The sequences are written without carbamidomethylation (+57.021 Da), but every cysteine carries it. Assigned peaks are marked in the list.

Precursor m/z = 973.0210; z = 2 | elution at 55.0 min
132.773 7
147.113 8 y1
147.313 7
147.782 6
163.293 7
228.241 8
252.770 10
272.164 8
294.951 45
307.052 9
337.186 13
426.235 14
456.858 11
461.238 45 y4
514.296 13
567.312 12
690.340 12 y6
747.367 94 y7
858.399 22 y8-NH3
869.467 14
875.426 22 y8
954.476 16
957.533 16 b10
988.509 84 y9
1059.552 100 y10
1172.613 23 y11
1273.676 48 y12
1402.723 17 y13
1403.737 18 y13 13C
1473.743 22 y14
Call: VSLTAAETLALQGTQGQEK
Assignment confidence: confident
Elemental formula: C82H141N23O31
Calculated mass: 1944.0164 Da
Error: +5.7 ppm
Backbone bonds with an ion: 11 of 18
Observed mass: 1944.027 Da
Residues the ladder does not order: V1-A5, T14-Q15, G16-E18

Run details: The sample was prepared from Homo sapiens. Note that fragmentation was by HCD.